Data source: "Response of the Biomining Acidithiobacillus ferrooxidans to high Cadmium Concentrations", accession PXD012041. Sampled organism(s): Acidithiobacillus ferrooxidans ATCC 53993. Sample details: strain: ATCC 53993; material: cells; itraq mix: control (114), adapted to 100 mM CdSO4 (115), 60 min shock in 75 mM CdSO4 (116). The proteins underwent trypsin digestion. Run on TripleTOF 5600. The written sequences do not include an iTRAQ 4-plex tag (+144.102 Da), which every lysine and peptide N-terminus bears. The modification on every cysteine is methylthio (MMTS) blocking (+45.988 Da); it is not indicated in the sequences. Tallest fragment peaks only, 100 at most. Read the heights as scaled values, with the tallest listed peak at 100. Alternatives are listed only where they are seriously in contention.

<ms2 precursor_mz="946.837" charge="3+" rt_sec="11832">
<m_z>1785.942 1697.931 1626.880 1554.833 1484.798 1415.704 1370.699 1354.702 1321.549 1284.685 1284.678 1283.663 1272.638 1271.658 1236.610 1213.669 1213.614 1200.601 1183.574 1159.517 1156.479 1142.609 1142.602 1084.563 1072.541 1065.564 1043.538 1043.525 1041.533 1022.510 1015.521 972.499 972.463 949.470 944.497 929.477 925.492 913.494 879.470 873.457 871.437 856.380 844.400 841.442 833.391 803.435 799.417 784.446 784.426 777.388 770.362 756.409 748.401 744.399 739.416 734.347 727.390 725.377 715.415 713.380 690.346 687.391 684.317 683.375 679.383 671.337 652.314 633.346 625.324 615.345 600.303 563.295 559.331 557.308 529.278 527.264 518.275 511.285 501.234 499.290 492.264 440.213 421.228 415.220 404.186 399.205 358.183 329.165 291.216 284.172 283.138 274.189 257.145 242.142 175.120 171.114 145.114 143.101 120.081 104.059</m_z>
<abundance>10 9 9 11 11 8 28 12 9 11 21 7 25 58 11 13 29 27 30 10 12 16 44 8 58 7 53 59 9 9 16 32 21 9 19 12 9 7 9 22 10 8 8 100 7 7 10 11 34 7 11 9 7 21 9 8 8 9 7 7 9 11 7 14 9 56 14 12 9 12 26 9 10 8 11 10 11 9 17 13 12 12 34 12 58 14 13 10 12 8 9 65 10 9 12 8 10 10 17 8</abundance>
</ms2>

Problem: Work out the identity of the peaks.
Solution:
ion	m/z
y1 +R	175.120
y2 +V	274.189
y7	873.457
y8 +A	944.497
y9 +A	1015.521
y10 +G	1072.541
y11 +Q	1200.601
y12 +A	1271.658
y13 +V	1370.699
y15 +AL	1554.833
y22²⁺	1084.563
b3 +GSD	404.186
b4 +P	501.234
b5 +V	600.303
b6 +A	671.337
b7 +L	784.426
b8 +G	841.442
b9 +M	972.499
b10 +A	1043.538
b11 +V	1142.602
b12 +A	1213.614
b13 +A	1284.678
y6-NH3	727.390
y11-NH3	1183.574
y19-NH3²⁺	925.492

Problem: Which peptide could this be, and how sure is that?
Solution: GSDPVALGMAVAAALVAQGAAEIIEDVR (99%)

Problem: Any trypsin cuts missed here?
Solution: Zero missed sites.

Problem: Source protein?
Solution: Porphobilinogen deaminase (hemC, B5ERN6), residues 277 to 304.

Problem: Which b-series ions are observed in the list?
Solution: b3, b4, b5, b6, b7, b8, b9, b10, b11, b12 and b13.

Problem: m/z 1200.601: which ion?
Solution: m/z 1200.601: y11, the last 11 residues (QGAAEIIEDVR), charge 1+.